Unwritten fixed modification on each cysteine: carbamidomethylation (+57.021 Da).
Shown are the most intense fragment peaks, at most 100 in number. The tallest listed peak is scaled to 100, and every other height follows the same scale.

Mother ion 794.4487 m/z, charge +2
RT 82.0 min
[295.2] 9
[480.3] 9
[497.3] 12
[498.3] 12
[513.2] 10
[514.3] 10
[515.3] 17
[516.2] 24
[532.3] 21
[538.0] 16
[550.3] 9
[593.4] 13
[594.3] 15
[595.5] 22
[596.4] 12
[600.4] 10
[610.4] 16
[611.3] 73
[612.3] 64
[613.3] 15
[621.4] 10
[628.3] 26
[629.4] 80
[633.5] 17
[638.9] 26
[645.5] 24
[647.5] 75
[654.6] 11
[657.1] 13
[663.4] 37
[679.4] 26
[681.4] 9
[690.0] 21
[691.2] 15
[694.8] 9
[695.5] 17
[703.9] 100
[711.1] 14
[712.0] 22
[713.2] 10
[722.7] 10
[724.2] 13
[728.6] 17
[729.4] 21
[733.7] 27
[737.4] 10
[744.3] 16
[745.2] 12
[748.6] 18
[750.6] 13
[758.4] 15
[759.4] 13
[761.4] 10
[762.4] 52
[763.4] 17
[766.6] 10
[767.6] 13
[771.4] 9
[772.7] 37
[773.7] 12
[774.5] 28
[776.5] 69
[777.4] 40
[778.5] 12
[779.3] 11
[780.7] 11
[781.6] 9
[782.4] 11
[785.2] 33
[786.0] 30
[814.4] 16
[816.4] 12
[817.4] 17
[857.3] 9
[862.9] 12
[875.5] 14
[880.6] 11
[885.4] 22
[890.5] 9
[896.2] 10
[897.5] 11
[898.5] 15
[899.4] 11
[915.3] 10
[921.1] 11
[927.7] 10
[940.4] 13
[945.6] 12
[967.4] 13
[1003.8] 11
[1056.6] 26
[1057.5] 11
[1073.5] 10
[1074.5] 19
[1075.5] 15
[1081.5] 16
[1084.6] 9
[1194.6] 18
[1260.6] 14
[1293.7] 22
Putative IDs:
- FQQKPGQAPVLVIY - 99%
Modified residues: none | Error: +0.5 ppm | Share of listed intensity explained: 30% | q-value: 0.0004 | Protein: Immunoglobulin lambda variable 3-27 (IGLV3-27, P01718) | Location: 54-67 | Measured neutral mass: 1586.883 Da
Ions assigned:
y2	295.2
b4-H2O	514.3
b4-NH3	515.3
b4	532.3
b5-H2O	611.3
b5	629.4
b12++	647.5
y12++	657.1
b13++	703.9
y7	774.5
p-H2O++	785.2
b7	814.4
b8	885.4
y10	1056.6
y10 M+1	1057.5
b10	1081.5
b11	1194.6
b12	1293.7

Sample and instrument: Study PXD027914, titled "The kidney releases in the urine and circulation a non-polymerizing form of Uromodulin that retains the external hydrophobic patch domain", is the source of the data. Origin (species): Homo sapiens. Conditions of this sample: method: Orbitrap Fusion Lumos, chymotrypsin digest, CID. Cleavage enzyme: chymotrypsin. The peptide ions were fragmented by CID. The fragment scans are low resolution (about ±0.5 m/z).